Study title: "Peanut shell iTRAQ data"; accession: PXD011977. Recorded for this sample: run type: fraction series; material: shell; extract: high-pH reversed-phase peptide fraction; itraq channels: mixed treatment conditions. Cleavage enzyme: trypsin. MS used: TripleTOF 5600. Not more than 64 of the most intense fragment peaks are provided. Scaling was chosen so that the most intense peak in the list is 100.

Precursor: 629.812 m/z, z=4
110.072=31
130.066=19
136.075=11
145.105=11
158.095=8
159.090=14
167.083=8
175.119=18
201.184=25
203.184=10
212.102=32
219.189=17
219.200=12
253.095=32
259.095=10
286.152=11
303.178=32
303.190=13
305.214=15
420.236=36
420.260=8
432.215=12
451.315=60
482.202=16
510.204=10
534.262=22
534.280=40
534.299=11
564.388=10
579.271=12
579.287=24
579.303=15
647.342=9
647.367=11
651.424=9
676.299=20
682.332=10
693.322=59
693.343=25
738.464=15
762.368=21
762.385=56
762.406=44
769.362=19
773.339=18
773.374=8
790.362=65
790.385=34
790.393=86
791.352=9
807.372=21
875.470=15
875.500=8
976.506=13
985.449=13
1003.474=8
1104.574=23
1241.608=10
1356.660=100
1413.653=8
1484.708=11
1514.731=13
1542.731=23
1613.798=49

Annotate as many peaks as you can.
1356.660 [b9], 693.322 [y5], 762.385 [b4], 1613.798 [b11], 534.280 [b2], 420.236 [b1], 790.385 [y6], 303.178 [y2], 212.102 [internal PN], 110.072 [Imm-H], 579.287 [y4], 1542.731 [b10], 1104.574 [b7], 762.368 [y12-NH3++], 676.299 [y5-NH3], 175.119 [y1], 773.339 [y6-NH3], 875.470 [b5], 159.090 [Imm-W], 976.506 [b6], 432.215 [y3], 647.367 [b3], 286.152 [y2-NH3], 510.204 [internal HDWA], 158.095 [y1-NH3]

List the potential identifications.
(itraq8)-DNLDITQHDWALPNFEQR
Match confidence: 0.99

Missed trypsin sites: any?
Zero missed sites.

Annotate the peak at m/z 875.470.
For m/z 875.470, the assignment is b5: the first 5 residues (DNLDI), charge 1+.